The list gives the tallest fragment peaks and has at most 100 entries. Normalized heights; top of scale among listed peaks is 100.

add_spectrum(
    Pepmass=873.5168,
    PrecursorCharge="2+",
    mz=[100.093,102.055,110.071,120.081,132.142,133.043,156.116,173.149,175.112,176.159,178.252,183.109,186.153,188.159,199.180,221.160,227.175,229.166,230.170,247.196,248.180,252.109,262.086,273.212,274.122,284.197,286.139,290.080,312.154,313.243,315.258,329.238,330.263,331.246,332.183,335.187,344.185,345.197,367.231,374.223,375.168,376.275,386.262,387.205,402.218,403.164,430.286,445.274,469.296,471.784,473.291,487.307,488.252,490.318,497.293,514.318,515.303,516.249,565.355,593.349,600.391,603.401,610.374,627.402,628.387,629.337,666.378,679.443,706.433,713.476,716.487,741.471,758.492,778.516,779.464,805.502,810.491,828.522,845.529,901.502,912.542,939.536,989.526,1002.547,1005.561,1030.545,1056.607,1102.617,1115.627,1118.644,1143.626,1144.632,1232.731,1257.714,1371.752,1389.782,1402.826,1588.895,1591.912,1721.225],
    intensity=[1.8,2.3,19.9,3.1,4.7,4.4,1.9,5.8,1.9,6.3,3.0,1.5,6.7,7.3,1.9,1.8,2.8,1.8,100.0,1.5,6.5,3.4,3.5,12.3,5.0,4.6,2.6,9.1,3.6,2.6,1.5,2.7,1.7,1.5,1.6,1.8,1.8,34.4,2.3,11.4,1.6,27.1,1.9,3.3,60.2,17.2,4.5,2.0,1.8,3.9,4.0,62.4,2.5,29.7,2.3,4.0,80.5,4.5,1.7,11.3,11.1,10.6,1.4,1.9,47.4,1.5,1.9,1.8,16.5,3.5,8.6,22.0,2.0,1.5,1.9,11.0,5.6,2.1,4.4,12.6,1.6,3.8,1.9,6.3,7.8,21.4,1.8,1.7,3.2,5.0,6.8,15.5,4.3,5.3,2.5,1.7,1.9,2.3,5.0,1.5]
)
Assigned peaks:
- 376.275: y1 +K[TMT6plex]
- 490.318: y2 +N
- 603.401: y3 +I
- 716.487: y4 +L
- 845.529: y5 +E
- 1005.561: y6 +C[Carbamidomethyl]
- 1118.644: y7 +L
- 345.197: b1 +[TMT6plex]-D
- 402.218: b2 +G
- 515.303: b3 +I
- 628.387: b4 +I
- 741.471: b5 +L
- 901.502: b6 +C[Carbamidomethyl]
- 1030.545: b7 +E
- 1143.626: b8 +L
- 473.291: y2-NH3
- 497.293: b3-H2O
- 610.374: b4-H2O
- 374.223: a2
- 487.307: a3
- 600.391: a4
- 713.476: a5
- 1002.547: a7
- 1115.627: a8
- 199.180: int(II-CO)
- 227.175: int(II)
- 262.086: int(C[Carbamidomethyl]E-CO)
- 274.122: int(LC[Carbamidomethyl])
- 284.197: int(GII)
- 290.080: int(C[Carbamidomethyl]E)
- 387.205: int(ILC[Carbamidomethyl])
- 403.164: int(LC[Carbamidomethyl]E)
- 516.249: int(ILC[Carbamidomethyl]E)
- 102.055: imm(E)
- 133.043: imm(C(cam))
- 230.170: tag ion
Candidates, best first:
* [TMT6plex]-DGIILC[Carbamidomethyl]ELINK[TMT6plex] (99%)
Cleavages seen: 10 of 10
Protein: Calponin-3 (CNN3, Q15417)
Position in protein: 54-64
Protein's organism: Homo sapiens
Measured neutral mass: 1745.019 Da
Residues whose order the peaks leave open: none

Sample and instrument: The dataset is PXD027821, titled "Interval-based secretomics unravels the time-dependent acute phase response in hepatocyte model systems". The sample originates from Homo sapiens. Recorded for this sample: material: secretome (cell culture supernatant). The protease here was trypsin. Mass spectrometer used: Q Exactive.